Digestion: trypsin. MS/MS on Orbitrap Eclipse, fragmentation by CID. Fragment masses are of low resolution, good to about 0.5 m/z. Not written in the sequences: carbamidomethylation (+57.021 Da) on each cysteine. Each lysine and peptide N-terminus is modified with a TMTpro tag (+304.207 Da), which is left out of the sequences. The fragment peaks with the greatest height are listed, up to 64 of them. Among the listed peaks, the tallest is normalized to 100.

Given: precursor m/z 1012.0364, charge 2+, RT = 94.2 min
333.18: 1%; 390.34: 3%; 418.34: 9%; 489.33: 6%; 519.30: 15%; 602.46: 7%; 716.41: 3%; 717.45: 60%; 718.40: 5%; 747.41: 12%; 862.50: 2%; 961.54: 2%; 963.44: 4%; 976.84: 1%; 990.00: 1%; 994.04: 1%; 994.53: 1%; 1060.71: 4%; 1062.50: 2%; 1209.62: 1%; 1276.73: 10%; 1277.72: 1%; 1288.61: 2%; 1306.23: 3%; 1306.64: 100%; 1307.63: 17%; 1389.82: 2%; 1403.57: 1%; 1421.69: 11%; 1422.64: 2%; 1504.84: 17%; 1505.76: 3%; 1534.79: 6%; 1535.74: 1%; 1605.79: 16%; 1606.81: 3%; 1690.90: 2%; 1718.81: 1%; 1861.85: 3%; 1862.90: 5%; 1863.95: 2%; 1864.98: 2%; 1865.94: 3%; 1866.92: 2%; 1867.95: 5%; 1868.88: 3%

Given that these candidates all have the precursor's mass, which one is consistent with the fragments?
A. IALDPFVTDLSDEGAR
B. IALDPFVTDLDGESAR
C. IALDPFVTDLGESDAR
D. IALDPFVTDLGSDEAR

IALDPFVTDLDGESAR (B). Per candidate, the matched b and y ions number 17 for A, 21 for B, 17 for C and 17 for D.

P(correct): 0.99
Ions assigned:
333.18	y3+
390.34	a1+
418.34	b1+
489.33	b2+
519.30	y5+
602.46	b3+
717.45	b4+
718.40	b4+ M+1
747.41	y7+
963.44	y9+
1060.71	b7+
1062.50	y10+
1209.62	y11+
1276.73	b9+
1277.72	b9+ M+1
1288.61	y12-H2O+
1306.64	y12+
1307.63	y12+ M+1
1389.82	b10+
1421.69	y13+
1422.64	y13+ M+1
1504.84	b11+
1505.76	b11+ M+1
1534.79	y14+
1535.74	y14+ M+1
1605.79	y15+
1606.81	y15+ M+1
1690.90	b13+